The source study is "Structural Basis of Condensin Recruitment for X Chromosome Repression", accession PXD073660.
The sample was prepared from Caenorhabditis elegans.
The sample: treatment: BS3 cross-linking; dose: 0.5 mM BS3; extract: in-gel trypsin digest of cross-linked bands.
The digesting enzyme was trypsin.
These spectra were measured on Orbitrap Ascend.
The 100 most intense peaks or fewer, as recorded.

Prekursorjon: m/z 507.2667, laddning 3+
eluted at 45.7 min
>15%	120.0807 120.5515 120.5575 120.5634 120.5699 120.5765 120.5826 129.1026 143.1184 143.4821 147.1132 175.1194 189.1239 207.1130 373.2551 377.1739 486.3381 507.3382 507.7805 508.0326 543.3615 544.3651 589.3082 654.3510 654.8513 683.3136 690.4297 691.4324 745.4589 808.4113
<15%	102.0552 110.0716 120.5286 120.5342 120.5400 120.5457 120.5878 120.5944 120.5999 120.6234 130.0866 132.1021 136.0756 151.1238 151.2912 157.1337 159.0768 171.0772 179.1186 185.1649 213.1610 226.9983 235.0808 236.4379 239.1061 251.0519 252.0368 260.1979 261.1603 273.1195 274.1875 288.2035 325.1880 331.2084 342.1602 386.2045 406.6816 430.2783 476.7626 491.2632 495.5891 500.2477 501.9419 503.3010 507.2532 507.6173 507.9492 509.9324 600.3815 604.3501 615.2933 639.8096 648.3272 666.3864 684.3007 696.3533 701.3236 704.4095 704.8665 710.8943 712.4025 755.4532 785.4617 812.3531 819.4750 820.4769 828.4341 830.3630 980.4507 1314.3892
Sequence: [+57.0215]-TNINNSEFGIVVR (0.85)
Modifications: carbamidomethylation on the N-terminus
Molecular formula: C65H106N20O22
Intensity explained: 31%
Backbone bonds with an ion: 11 of 12
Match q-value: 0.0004
Taxon: Caenorhabditis elegans
Residues whose order the peaks leave open: N5-S6
Annotated peaks:
175.1194: y(1)
274.1875: y(2)
373.2551: y(3)
486.3381: y(4)
543.3615: y(5)
690.4297: y(6)
819.4750: y(7)
159.0768: b(1)
273.1195: b(2)
386.2045: b(3)
500.2477: b(4)
701.3236: b(6)
830.3630: b(7)
683.3136: b(6)-H2O
684.3007: b(6)-NH3
812.3531: b(7)-H2O
102.0552: Imm-E
120.0807: Imm-F
544.3651: y(5) M+1
691.4324: y(6) M+1
820.4769: y(7) M+1